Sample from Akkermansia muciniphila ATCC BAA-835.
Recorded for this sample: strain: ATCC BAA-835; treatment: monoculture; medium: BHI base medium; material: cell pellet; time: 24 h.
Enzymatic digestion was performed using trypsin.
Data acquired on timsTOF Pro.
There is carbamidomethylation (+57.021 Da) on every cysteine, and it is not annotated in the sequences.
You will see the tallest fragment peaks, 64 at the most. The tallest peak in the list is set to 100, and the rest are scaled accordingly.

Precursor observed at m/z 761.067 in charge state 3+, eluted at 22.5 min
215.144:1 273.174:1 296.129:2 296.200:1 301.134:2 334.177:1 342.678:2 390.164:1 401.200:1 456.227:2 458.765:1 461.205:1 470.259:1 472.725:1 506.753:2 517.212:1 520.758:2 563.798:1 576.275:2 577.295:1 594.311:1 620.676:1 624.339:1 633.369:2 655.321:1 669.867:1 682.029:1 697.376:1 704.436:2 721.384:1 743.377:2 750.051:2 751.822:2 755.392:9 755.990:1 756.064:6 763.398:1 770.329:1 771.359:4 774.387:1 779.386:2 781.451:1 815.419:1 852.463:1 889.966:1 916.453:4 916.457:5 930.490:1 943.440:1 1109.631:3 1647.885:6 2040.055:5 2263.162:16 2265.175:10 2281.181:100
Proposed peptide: ELDLYHATPLLVHFEQIDK (90%)
Calculated monoisotopic mass: 2280.1790 Da; Explained intensity: 58%; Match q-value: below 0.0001; Protein: non-specific protein-tyrosine kinase (Amuc_2078, B2UPB6); Position in protein: 127-145; Species: Akkermansia muciniphila
Fragment annotation: y6 at 779.386, y7 at 916.453, y11(2+) at 669.867, y14 at 1647.885, b6 at 771.359, b8 at 943.440, b9(2+) at 520.758, b10(2+) at 577.295, b15(2+) at 889.966, precursor-NH3(3+) at 755.392, precursor at 2281.181